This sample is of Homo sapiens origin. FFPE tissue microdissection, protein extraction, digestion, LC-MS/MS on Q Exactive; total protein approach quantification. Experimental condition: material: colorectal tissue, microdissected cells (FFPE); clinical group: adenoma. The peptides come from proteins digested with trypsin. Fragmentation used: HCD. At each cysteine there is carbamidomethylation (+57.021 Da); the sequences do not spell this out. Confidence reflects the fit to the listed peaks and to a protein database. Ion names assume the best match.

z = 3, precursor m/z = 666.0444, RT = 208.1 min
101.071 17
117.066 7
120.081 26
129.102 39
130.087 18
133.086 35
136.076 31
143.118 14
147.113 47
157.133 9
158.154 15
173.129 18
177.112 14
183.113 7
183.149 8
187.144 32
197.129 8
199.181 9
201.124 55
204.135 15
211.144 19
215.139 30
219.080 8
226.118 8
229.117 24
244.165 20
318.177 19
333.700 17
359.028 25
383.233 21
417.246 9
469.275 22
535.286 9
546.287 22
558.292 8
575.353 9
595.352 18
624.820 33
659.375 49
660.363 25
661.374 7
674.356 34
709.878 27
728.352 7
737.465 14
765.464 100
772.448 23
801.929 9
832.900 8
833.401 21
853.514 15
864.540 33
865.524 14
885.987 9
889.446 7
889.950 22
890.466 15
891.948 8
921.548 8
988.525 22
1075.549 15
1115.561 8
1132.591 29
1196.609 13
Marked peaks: 129.102 y1-H2O | 130.087 y1-NH3 | 147.113 y1 | 204.135 y2 | 318.177 y3 | 333.700 b6++ | 383.233 b7++ | 417.246 y4 | 546.287 y5 | 558.292 y11-NH3++ | 595.352 b5 | 659.375 y6 | 660.363 precursor-NH3+++ | 737.465 a7 | 765.464 b7 | 772.448 y7 | 864.540 b8 | 921.548 b9 | 988.525 y9 | 1075.549 y10 | 1115.561 y11-NH3 | 1132.591 y11
Candidate peptides:
1. DRLPLAVVGSN[+0.9840]TIIEVNGK, firm
Modifications: deamidation on N11
Formula: C87H150N24O29
Calculated monoisotopic mass: 1995.1001 Da
Precursor error: +5.7 ppm
Backbone bonds with an ion: 13 of 18
Source protein: Septin-7 (SEPTIN7, Q16181)
Position in protein: 242-260
Observed mass: 1995.111 Da
Order taken from the database: D1-L5, N11-T12